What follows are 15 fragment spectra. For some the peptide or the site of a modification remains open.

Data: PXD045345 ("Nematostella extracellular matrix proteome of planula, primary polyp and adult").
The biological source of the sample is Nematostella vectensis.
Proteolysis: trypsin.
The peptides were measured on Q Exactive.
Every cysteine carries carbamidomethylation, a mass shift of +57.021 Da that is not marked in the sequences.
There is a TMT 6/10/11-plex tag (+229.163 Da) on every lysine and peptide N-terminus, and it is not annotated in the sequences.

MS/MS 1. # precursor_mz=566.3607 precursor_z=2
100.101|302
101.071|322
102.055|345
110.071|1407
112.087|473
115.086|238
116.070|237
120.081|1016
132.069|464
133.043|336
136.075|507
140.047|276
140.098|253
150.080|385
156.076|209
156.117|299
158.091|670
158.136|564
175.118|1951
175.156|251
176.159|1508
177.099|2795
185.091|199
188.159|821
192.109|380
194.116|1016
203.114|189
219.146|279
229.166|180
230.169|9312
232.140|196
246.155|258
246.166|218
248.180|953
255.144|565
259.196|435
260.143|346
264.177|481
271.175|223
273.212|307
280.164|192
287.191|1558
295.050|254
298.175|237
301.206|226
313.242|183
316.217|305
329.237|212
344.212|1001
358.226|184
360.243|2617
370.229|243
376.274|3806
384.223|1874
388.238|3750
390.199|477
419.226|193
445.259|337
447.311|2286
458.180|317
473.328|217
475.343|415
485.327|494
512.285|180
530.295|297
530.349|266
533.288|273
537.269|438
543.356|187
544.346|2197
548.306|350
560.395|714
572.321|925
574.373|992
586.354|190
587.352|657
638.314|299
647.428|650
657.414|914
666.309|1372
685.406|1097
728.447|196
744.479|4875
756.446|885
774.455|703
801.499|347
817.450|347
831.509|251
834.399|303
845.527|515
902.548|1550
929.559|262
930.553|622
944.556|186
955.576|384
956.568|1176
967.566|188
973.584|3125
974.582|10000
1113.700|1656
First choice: GTPSIAK, moderate or GTPSLAK, very low
Mass alone cannot separate the I and L versions.
Neutral mass: 1130.707 Da
Assigned peaks (first sequence): tag ion = 230.169, y5 = 744.479, y1 = 376.274, b2 = 388.238, a2 = 360.243, y2 = 447.311, b1 = 287.191, b5 = 685.406, b4 = 572.321, a5 = 657.414, b6 = 756.446, y3 = 560.395, y4 = 647.428, y6 = 845.527, a1 = 259.196, b2-H2O = 370.229, internal-PSI = 298.175, a6 = 728.447, internal-PSI-H2O = 280.164

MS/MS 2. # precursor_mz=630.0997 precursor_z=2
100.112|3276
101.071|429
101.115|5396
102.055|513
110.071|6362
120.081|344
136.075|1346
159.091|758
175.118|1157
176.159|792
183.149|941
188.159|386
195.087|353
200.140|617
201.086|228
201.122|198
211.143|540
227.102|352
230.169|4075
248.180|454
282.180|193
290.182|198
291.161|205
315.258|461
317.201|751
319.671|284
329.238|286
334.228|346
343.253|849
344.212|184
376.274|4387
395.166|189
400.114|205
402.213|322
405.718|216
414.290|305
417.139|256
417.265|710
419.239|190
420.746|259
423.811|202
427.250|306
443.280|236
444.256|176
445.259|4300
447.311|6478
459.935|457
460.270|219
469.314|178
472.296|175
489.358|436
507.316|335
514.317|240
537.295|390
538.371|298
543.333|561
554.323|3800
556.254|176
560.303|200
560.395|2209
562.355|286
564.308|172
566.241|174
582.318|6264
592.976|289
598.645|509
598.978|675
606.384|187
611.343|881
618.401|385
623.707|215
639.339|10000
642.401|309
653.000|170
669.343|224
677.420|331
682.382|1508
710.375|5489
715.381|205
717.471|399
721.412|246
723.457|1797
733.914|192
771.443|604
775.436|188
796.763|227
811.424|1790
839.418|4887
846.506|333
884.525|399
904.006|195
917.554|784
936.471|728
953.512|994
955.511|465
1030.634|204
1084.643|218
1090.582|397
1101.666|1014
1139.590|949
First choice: unidentified
Neutral mass: 1258.185 Da

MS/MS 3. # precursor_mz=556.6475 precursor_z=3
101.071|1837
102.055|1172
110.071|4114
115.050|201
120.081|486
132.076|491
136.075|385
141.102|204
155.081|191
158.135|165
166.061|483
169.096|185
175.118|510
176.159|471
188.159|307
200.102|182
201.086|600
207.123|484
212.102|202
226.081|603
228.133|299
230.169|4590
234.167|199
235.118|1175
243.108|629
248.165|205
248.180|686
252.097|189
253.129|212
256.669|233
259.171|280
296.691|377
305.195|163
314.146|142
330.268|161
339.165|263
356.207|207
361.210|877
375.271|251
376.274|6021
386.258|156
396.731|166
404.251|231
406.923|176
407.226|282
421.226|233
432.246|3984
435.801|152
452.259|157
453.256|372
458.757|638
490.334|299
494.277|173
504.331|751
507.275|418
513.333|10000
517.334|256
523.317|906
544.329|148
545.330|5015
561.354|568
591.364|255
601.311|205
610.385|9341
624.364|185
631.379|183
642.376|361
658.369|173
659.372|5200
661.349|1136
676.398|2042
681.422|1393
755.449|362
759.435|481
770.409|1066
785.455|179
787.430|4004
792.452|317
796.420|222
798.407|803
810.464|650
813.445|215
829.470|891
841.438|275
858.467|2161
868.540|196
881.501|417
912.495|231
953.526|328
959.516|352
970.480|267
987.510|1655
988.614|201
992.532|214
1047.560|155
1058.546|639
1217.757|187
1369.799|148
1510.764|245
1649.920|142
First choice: MALNQAEAPHK, very high
Mods: only the fixed ones; Intensity explained: 76%; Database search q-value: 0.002; Protein's organism: Nematostella vectensis; Neutral mass: 1666.921 Da; Order not shown by the fragments: none
Assigned peaks: y2 = 513.333, y3 = 610.385, y1 = 376.274, b4 = 659.372, b3 = 545.330, tag ion = 230.169, imm(H) = 110.071, b5 = 787.430, b2 = 432.246, b6 = 858.467, imm(Q) = 101.071, b7 = 987.510, y4 = 681.422, internal-PH = 235.118, imm(E) = 102.055, b5-NH3 = 770.409, b1 = 361.210, y5 = 810.464, b8 = 1058.546, internal-NQ = 243.108, internal-AE = 201.086, internal-PH-CO = 207.123, a5 = 759.435, y6 = 881.501, a7 = 959.516, y5-H2O = 792.452, internal-LN = 228.133, b6-NH3 = 841.438, b7-NH3 = 970.480, a3 = 517.334, a2 = 404.251, y7-NH3 = 992.532, internal-AP-CO = 141.102, internal-AP = 169.096, a4 = 631.379, internal-QA = 200.102, y5-H2O 2+ = 396.731, internal-NQA = 314.146

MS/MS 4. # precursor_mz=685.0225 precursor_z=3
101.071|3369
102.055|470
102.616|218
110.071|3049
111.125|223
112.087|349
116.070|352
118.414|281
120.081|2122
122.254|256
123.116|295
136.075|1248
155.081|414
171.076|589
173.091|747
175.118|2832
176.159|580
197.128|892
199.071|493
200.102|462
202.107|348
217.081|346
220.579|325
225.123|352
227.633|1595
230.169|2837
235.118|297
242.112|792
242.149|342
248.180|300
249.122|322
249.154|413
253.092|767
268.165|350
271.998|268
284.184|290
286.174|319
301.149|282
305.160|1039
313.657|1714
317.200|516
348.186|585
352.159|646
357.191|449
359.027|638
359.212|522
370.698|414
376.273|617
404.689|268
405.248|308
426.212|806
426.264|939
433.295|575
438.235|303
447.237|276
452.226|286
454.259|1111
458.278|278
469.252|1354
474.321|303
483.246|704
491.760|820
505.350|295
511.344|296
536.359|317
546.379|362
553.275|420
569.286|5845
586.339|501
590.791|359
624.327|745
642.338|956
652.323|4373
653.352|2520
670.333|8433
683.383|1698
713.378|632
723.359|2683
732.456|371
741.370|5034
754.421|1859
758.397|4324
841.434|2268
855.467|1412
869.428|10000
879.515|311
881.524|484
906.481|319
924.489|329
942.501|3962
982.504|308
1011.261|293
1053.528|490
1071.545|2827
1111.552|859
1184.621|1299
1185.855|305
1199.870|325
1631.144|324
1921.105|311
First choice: SHDTAQLESTALTFFR, very high
Mods: only the fixed ones; Intensity explained: 75%; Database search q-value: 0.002; Protein's organism: Nematostella vectensis; Neutral mass: 2052.046 Da; Order not shown by the fragments: L12-T13
Assigned peaks: b6 = 869.428, b4 = 670.333, b3 = 569.286, b5 = 741.370, b4-H2O = 652.323, y8 = 942.501, imm(Q) = 101.071, imm(H) = 110.071, tag ion = 230.169, y1 = 175.118, y9 = 1071.545, b5-H2O = 723.359, a6 = 841.434, imm(F) = 120.081, y6 = 754.421, y5 = 683.383, b2 2+ = 227.633, y7 = 855.467, y3 = 469.252, y10 = 1184.621, b2 = 454.259, y2-NH3 = 305.160, a4 = 642.338, a2 = 426.264, b8 = 1111.552, b7 2+ = 491.760, b6-H2O 2+ = 426.212, internal-HD = 253.092, internal-TA = 173.091, b7-NH3 2+ = 483.246, a5 = 713.378, b1 = 317.200, internal-DT-H2O = 199.071, y9-H2O = 1053.528, imm(E) = 102.055, internal-AQ = 200.102, y4-NH3 = 553.275, internal-TA-H2O = 155.081, b9-H2O 2+ = 590.791, internal-TAL-H2O = 268.165, imm(R-NH3) = 112.087, internal-DT = 217.081, internal-QL = 242.149, y8-H2O = 924.489, internal-TF = 249.122, internal-TAL = 286.174, b7 = 982.504, y3-NH3 = 452.226, internal-TAQ = 301.149

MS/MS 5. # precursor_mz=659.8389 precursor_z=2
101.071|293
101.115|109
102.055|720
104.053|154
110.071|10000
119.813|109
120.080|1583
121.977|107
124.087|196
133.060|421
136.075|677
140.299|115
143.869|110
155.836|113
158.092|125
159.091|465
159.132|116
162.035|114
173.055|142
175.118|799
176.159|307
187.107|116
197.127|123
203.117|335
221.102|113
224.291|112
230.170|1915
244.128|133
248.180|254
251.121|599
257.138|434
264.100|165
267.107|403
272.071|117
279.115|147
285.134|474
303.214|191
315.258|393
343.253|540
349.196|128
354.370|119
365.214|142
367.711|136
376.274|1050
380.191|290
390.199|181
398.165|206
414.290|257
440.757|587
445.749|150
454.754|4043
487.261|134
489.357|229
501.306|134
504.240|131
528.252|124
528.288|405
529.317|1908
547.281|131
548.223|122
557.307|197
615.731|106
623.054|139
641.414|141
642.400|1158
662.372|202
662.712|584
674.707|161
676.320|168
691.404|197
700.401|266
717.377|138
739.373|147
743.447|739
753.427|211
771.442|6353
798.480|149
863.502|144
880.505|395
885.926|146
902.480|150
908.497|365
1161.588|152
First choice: unknown
Neutral mass: 1317.663 Da

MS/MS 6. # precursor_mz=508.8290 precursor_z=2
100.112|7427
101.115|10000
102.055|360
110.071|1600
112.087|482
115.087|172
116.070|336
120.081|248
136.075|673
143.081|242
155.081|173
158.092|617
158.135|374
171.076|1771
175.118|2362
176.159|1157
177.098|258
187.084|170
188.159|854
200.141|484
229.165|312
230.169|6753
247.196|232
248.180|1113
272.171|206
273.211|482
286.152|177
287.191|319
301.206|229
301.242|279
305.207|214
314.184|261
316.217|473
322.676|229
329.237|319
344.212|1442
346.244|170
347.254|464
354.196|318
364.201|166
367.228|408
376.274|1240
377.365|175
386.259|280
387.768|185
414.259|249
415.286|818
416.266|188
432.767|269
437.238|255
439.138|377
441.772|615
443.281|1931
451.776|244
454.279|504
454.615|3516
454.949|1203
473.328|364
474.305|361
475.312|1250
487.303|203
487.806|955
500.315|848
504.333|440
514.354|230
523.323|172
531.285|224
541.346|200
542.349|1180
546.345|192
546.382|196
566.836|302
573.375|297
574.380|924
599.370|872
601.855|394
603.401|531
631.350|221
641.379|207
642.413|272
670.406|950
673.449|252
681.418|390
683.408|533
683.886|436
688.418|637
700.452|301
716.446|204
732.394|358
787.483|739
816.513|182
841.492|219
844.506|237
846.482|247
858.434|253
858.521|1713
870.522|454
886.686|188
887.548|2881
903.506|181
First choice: not identified
Neutral mass: 1015.643 Da

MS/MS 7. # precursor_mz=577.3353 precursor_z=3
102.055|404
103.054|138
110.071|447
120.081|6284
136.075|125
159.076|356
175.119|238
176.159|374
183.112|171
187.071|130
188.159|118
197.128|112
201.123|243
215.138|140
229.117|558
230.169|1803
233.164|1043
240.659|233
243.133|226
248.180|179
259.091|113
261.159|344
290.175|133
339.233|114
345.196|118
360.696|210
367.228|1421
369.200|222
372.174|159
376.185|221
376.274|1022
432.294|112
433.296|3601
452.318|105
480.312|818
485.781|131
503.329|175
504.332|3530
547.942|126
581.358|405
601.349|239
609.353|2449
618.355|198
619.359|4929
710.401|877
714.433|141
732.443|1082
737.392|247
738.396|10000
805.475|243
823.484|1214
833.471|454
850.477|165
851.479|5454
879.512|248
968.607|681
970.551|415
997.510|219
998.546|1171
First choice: HLEELFIDAGK, very high
Mods: only the fixed ones; Intensity explained: 93%; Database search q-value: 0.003; Protein's organism: Nematostella vectensis; Neutral mass: 1728.984 Da; Order not shown by the fragments: none
Assigned peaks: b4 = 738.396, imm(F) = 120.081, b5 = 851.479, y4 = 619.359, y2 = 433.296, y3 = 504.332, b3 = 609.353, tag ion = 230.169, b1 = 367.228, a5 = 823.484, b6 = 998.546, y5 = 732.443, internal-LF-CO = 233.164, y1 = 376.274, a4 = 710.401, b2 = 480.312, internal-ID = 229.117, b5-H2O = 833.471, imm(H) = 110.071, a6 = 970.551, a3 = 581.358, imm(E) = 102.055, internal-DA-CO = 159.076, internal-LF = 261.159, y6 = 879.512, internal-ID-CO = 201.123, y4-H2O = 601.349, b2 2+ = 240.659, internal-LE = 243.133, internal-FID = 376.185, b4-H2O 2+ = 360.696, internal-LEE = 372.174, y5-H2O = 714.433, internal-LE-CO = 215.138, internal-DA = 187.071, a1 = 339.233, internal-EE = 259.091, a2 = 452.318

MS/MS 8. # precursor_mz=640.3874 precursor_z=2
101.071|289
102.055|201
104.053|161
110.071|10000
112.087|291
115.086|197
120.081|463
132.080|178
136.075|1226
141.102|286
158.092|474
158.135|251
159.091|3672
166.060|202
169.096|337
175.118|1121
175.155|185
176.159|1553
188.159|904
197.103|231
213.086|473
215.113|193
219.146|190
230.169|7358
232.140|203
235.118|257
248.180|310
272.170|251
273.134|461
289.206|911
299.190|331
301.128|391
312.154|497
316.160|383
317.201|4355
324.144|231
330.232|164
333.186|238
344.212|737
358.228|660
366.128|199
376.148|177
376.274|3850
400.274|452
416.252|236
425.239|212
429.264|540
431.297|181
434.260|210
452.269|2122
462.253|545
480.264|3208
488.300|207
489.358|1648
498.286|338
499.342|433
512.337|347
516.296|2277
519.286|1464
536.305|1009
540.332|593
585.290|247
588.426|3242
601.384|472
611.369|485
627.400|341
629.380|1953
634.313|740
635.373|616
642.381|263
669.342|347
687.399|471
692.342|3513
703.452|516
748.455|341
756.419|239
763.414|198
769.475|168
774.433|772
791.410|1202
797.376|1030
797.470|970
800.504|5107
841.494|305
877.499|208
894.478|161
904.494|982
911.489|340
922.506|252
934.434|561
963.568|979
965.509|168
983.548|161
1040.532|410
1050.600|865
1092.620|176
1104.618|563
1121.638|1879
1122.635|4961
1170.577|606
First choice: SYPDVLK, high
Mods: only the fixed ones; Intensity explained: 43%; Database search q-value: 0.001; Neutral mass: 1278.760 Da; Order not shown by the fragments: none
Assigned peaks: tag ion = 230.169, y5 = 800.504, b1 = 317.201, y1 = 376.274, b4 = 692.342, y3 = 588.426, b2 = 480.264, a2 = 452.269, y2 = 489.358, imm(Y) = 136.075, b5 = 791.410, b6 = 904.494, y6 = 963.568, a1 = 289.206, b2-H2O = 462.253, y4 = 703.452, internal-PDV = 312.154, internal-PDVL = 425.239, a5 = 763.414, internal-YPD = 376.148

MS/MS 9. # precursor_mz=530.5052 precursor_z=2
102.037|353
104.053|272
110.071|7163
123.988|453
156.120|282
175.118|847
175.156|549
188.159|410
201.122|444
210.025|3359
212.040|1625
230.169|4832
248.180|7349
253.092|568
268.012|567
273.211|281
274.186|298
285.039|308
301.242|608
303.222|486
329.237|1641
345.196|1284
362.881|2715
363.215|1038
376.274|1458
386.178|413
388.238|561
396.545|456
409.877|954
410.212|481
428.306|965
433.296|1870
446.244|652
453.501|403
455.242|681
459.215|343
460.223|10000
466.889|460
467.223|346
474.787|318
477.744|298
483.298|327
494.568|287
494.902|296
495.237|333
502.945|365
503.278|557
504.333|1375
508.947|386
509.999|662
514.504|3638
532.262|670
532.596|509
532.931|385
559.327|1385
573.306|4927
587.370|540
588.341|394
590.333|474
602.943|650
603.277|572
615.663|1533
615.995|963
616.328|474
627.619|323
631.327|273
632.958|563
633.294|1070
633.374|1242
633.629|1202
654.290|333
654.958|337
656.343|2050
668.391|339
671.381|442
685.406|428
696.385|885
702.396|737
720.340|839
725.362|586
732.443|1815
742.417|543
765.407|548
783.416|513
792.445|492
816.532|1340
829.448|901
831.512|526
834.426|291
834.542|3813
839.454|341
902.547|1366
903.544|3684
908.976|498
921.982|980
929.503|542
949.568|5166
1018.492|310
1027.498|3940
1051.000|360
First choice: no confident match
Neutral mass: 1058.996 Da

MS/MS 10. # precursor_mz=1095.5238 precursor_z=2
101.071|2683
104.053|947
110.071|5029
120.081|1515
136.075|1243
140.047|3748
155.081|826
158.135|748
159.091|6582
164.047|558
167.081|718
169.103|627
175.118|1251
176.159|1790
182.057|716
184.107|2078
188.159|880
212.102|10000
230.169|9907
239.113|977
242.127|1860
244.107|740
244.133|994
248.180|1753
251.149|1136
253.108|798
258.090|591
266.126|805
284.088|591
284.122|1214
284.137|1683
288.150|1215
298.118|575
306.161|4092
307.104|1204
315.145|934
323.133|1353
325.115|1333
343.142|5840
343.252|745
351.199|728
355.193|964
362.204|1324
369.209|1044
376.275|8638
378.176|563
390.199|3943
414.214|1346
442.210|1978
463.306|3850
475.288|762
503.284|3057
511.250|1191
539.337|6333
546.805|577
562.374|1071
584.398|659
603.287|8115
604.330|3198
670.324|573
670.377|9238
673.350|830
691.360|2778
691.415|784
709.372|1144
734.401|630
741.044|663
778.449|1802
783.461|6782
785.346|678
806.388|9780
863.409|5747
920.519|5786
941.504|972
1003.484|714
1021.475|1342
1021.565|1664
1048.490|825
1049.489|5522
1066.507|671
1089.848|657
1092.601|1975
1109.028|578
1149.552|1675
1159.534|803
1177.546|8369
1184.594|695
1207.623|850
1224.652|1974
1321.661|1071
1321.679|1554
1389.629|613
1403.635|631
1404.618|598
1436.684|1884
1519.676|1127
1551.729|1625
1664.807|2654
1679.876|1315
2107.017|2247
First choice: no peptide assigned
Neutral mass: 2189.033 Da

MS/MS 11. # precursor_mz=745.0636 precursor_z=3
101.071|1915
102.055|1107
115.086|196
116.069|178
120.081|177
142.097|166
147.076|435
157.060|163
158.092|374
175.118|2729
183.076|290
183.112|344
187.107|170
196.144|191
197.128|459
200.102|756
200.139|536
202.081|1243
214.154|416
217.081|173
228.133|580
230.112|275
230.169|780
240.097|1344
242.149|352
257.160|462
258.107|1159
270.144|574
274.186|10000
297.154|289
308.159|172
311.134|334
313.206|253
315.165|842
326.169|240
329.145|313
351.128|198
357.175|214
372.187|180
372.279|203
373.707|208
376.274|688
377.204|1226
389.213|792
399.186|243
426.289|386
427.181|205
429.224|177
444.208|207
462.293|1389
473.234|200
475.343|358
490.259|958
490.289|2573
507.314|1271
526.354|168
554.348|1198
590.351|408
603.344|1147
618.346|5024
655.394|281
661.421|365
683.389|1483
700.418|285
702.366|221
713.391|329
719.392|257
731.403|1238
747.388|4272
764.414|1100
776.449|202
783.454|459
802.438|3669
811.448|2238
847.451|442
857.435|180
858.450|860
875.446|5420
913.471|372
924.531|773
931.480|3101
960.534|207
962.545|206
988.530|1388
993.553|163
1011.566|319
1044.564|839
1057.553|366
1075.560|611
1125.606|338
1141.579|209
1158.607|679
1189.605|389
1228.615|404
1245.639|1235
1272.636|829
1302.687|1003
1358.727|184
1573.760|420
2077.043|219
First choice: no peptide assigned
Neutral mass: 2232.169 Da

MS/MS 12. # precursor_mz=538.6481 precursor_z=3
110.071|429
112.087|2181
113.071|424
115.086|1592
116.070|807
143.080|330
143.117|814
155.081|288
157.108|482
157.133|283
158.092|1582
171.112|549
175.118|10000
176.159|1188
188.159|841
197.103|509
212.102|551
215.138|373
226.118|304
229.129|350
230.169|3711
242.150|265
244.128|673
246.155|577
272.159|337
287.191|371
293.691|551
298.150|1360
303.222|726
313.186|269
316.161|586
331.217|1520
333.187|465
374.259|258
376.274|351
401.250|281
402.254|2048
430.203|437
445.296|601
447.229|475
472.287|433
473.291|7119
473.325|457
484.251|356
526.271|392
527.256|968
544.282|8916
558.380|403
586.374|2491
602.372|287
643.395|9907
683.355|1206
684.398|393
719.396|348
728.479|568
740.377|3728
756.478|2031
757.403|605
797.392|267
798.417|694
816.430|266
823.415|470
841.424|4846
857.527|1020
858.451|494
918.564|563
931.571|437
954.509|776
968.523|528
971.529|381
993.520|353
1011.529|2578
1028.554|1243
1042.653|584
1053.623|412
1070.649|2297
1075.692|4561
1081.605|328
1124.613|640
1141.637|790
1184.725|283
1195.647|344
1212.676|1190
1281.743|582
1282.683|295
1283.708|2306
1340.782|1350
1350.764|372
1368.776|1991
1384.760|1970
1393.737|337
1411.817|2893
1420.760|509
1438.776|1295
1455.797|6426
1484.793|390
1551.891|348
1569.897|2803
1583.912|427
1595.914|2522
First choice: TAALGLTGRPNSAR, very high
Mods: only the fixed ones; Intensity explained: 70%; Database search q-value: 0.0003; Protein's organism: Nematostella vectensis; Neutral mass: 1612.922 Da; Order not shown by the fragments: G8-R9
Assigned peaks: y1 = 175.118, b5 = 643.395, y5 = 544.282, b3 = 473.291, y8-NH3 = 841.424, y7-NH3 = 740.377, tag ion = 230.169, y10-NH3 = 1011.529, b4 = 586.374, y13 = 1283.708, b9 = 1070.649, imm(R-NH3) = 112.087, b2 = 402.254, b6 = 756.478, b12 = 1368.776, internal-AA-CO = 115.086, y1-NH3 = 158.092, b1 = 331.217, a12 = 1340.782, y10 = 1028.554, y6-NH3 = 683.355, y12 = 1212.676, b7 = 857.527, y5-NH3 = 527.256, internal-LG-CO = 143.117, y11 = 1141.637, y9-NH3 = 954.509, a1 = 303.222, y11-NH3 = 1124.613, y7 = 757.403, a3 = 445.296, y3-NH3 = 316.161, a9 = 1042.653, b11 = 1281.743, y2 = 246.155, a6 = 728.479, internal-PN = 212.102, internal-LG = 171.112, y8 = 858.451, y1-H2O = 157.108, y4 = 447.229, y3 = 333.187, y4-NH3 = 430.203, b9-NH3 = 1053.623, a4 = 558.380, y5-H2O = 526.271, y9 = 971.529, internal-LT = 215.138, b12-H2O = 1350.764, y2-NH3 = 229.129, y12-NH3 = 1195.647, internal-GLT = 272.159, internal-AA = 143.080, internal-AALG = 313.186, internal-ALG = 242.150, a2 = 374.259

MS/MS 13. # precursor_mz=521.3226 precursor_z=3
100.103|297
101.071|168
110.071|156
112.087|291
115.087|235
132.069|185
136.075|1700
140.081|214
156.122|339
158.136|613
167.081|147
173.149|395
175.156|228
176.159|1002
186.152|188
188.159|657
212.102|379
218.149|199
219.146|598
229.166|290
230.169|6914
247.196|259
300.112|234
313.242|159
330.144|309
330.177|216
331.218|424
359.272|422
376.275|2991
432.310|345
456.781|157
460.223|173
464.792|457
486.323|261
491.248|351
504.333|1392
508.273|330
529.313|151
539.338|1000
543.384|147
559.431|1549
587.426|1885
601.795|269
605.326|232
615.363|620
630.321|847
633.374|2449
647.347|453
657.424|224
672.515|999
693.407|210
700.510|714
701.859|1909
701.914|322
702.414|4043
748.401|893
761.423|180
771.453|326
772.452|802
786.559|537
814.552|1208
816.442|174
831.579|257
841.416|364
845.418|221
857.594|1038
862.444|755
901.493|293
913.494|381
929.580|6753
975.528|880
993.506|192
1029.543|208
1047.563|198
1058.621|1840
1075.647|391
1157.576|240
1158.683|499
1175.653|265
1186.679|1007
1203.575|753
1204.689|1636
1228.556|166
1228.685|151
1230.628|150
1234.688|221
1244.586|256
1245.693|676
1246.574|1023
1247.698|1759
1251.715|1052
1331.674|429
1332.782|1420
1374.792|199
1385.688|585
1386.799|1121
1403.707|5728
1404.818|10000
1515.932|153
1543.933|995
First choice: KLNDEQK, very high
Mods: only the fixed ones; Intensity explained: 39%; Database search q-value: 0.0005; Protein's organism: Nematostella vectensis; Neutral mass: 1560.946 Da; Order not shown by the fragments: none
Assigned peaks: tag ion = 230.169, b4 = 929.580, y1 = 376.275, y3 = 633.374, b1 = 587.426, b5 = 1058.621, a1 = 559.431, y2 = 504.333, b3 = 814.552, b6 = 1186.679, a2 = 672.515, y4 = 748.401, y6 = 975.528, y5 = 862.444, b2 = 700.510, y3-H2O = 615.363, a3 = 786.559, a6 = 1158.683, y2-H2O = 486.323, y5-NH3 = 845.418, imm(Q) = 101.071, b4-NH3 2+ = 456.781

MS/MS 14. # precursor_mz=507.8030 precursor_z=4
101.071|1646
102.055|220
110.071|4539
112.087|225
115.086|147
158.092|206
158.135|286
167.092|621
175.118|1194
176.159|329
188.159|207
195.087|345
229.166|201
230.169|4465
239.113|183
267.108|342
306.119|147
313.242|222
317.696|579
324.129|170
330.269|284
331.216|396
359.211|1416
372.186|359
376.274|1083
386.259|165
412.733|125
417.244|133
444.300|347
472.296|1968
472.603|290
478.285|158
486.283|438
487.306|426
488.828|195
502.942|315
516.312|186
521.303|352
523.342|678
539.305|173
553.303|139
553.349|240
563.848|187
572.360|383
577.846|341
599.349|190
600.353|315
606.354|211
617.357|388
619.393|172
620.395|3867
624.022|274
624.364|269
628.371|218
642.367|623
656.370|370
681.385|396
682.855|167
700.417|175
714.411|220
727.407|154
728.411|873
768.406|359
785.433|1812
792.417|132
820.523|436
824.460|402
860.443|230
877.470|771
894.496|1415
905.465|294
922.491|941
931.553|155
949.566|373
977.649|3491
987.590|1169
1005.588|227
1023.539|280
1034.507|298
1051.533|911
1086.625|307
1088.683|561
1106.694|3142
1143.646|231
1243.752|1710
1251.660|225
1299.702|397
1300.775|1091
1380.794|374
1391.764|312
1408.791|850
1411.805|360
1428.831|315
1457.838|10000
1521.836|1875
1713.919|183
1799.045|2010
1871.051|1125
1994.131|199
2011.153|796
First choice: ELQQGHEKPFK, very high
Mods: only the fixed ones; Intensity explained: 58%; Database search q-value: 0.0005; Protein's organism: Nematostella vectensis; Neutral mass: 2027.183 Da; Order not shown by the fragments: none
Assigned peaks: imm(H) = 110.071, tag ion = 230.169, y3 = 620.395, y4 = 977.649, y5 = 1106.694, b2 = 472.296, b5 = 785.433, y6 = 1243.752, imm(Q) = 101.071, b1 = 359.211, a6 = 894.496, y7 = 1300.775, y1 = 376.274, b6 = 922.491, b7 = 1051.533, b4 = 728.411, b8 = 1408.791, y2 = 523.342, internal-GH-CO = 167.092, y5-H2O = 1088.683, internal-EK = 487.306, a1 = 331.216, internal-GHEK = 681.385, a3 = 572.360, a8 = 1380.794, y8-NH3 = 1411.805, b5-NH3 = 768.406, a2 = 444.300, internal-GH = 195.087, internal-HE = 267.108, b3 = 600.353, y8 = 1428.831, b8-NH3 = 1391.764, b7-NH3 = 1034.507, b6-NH3 = 905.465, a7 = 1023.539, internal-HEK = 624.364, imm(E) = 102.055, internal-HEK-H2O = 606.354, internal-HE-CO = 239.113, a4 = 700.417, internal-GHE = 324.129, internal-GHE-H2O = 306.119

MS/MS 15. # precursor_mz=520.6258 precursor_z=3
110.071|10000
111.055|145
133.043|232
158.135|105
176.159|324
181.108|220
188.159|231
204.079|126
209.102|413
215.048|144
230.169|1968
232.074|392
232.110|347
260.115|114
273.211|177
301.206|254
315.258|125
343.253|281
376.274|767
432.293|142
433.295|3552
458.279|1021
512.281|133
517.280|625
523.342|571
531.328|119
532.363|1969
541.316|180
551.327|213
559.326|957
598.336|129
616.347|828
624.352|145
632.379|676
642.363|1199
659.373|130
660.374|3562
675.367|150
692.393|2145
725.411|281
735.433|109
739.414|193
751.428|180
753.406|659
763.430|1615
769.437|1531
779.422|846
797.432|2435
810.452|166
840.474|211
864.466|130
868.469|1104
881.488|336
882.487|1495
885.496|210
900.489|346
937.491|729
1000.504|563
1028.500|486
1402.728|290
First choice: LDTTHACVGK, very high
Mods: only the fixed ones; Intensity explained: 80%; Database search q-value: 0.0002; Protein's organism: Nematostella vectensis; Neutral mass: 1558.856 Da; Order not shown by the fragments: none
Assigned peaks: imm(H) = 110.071, b4 = 660.374, y2 = 433.295, b5 = 797.432, y4 = 692.393, y3 = 532.363, tag ion = 230.169, y5 = 763.430, a5 = 769.437, b4-H2O = 642.363, b6 = 868.469, b2 = 458.279, b3 = 559.326, b5-H2O = 779.422, y1 = 376.274, a4 = 632.379, a7 = 1000.504, b7 = 1028.500, internal-HA = 209.102, internal-AC = 232.074, y6 = 900.489, b1 = 343.253, imm(C(cam)) = 133.043, internal-HA-CO = 181.108, a6 = 840.474, b3-H2O = 541.316, y4-NH3 = 675.367, internal-AC-CO = 204.079, a1 = 315.258, a3 = 531.328